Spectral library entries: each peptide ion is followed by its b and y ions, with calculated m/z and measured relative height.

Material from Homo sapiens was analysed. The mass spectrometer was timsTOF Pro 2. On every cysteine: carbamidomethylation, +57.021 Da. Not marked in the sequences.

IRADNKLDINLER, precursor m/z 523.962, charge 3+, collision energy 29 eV
456.257 627 b4
531.289 881 y4
644.373 999 y5
759.400 646 y6
811.478 235 b7
872.484 509 y7

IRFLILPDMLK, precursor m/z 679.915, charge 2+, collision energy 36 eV
260.197 376 y2
391.237 500 y3
506.264 68 y4
530.345 260 b4
603.317 178 y5
643.429 472 b5
756.513 828 b6
942.569 322 y8
968.593 999 b8
1089.638 294 y9
1099.633 800 b9
1212.717 342 b10

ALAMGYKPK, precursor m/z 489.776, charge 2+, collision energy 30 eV
244.166 284 y2
256.166 242 b3
372.261 544 y3
592.345 999 y5
723.386 449 y6
794.423 431 y7
907.507 136 y8

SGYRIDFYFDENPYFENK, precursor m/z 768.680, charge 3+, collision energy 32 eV
390.198 282 y3
399.195 372 y6²⁺
420.206 200 b7²⁺
456.217 999 y7²⁺
464.225 69 b4
501.738 386 b8²⁺
537.267 324 y4
575.272 234 b9²⁺
577.309 90 b5
632.785 152 b10²⁺
651.786 186 y10²⁺
692.336 145 b6
700.330 69 y5
797.383 668 y6
802.854 138 b13²⁺
806.851 227 y12²⁺
839.405 248 b7
911.426 262 y7
1002.468 282 b8
1040.468 207 y8
1149.536 310 b9
1155.495 152 y9
1264.563 152 b10
1302.564 165 y10
1393.606 193 b11
1507.649 76 b12

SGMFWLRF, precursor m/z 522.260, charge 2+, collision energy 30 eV
276.101 126 b3
322.187 431 y2
435.271 610 y3
609.249 410 b5
621.351 999 y4
722.333 273 b6
768.419 704 y5
899.460 263 y6
956.481 452 y7

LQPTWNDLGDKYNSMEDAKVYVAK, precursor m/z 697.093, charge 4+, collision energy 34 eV
242.150 634 b2
317.218 236 y3
389.745 935 y7²⁺
447.258 322 y8²⁺
480.282 569 y4
579.350 129 y5
707.445 107 y6
778.482 644 y7
823.416 999 y14²⁺
909.441 817 y16²⁺
965.983 451 y17²⁺
1025.505 258 b9
1080.518 451 y19²⁺
1173.557 236 y20²⁺
1224.081 269 y21²⁺
1240.624 301 y11
1517.730 226 y13

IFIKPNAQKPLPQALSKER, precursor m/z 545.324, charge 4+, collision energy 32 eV
432.257 694 y3
464.764 430 y8²⁺
519.289 278 y4
632.373 749 y5
633.880 999 y11²⁺
703.410 291 y6
773.959 166 b14²⁺
831.468 166 y7
903.023 708 y16²⁺
928.521 680 y8
1138.658 389 y10

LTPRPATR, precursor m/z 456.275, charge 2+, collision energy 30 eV
276.167 278 y2
347.204 477 y3
444.257 999 y4
468.293 733 b4
636.383 455 b6
697.410 433 y6
737.430 111 b7

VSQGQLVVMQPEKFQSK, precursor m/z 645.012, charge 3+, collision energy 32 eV
234.145 999 y2
432.235 999 y7²⁺
496.264 421 y8²⁺
509.272 312 y4
561.784 453 y9²⁺
611.318 687 y10²⁺
613.330 343 b6
660.853 421 y11²⁺
712.399 375 b7
717.395 375 y12²⁺
809.935 328 y14²⁺
811.467 421 b8
863.462 890 y7
873.964 624 y15²⁺
991.521 156 y8
1122.561 312 y9
1221.630 421 y10
1320.698 156 y11

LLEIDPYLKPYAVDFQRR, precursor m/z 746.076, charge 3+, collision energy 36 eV
227.175 467 b2
356.218 790 b3
576.301 387 y9²⁺
584.329 548 b5
696.891 999 y11²⁺
826.949 709 y13²⁺
1005.526 951 y16²⁺
1151.596 161 y9